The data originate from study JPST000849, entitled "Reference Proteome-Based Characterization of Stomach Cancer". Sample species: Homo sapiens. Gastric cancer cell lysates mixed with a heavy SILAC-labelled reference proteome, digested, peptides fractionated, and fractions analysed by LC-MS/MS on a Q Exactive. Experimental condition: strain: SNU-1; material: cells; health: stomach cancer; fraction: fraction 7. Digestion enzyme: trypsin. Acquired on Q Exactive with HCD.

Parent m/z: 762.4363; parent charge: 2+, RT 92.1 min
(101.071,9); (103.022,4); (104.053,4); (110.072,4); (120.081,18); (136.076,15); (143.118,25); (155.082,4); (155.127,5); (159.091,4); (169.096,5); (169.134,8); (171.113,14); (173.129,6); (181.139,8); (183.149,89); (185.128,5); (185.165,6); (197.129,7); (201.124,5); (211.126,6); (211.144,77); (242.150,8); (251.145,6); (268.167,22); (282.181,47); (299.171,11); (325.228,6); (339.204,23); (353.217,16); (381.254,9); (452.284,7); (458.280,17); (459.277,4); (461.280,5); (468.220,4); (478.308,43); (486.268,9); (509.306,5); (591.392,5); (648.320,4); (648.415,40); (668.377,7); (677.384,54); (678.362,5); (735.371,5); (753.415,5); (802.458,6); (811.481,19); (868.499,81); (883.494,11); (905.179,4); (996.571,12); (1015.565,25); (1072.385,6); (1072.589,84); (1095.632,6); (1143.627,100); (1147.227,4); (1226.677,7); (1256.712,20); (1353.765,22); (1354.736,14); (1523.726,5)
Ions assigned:
181.139 → y1
478.308 → y4
591.392 → y5
648.415 → y6
811.481 → y7
868.499 → y8
1015.565 → y9
1072.589 → y10
1353.765 → y13
677.384 → y13^2+
171.113 → b2
268.167 → b3
381.254 → b4
452.284 → b5
509.306 → b6
1143.627 → b12
1256.712 → b13
251.145 → y2-NH3
461.280 → y4-NH3
668.377 → y13-H2O^2+
143.118 → a2
169.134 → VP-CO internal
173.129 → IS-CO internal
183.149 → PL-CO internal
185.128 → LA internal
197.129 → VP internal
201.124 → IS internal
211.144 → PL internal
242.150 → LAG internal
282.181 → PLA internal
339.204 → PLAG internal
486.268 → PLAGF internal
120.081 → imm F
136.076 → imm Y
Putative peptide: AVPLAGFGYGLPISR[+6.0201]
Confidence: confident, 99%
Mods: a heavy SILAC label on R15
Precursor mass error: -1.5 ppm
Matched intensity: 82%
Protein: [Pyruvate dehydrogenase (acetyl-transferring)] kinase isozyme 1, mitochondrial (PDK1, Q15118)
Taxon: Homo sapiens
Observed mass: 1522.858 Da
Stretches of unproven order: A1-V2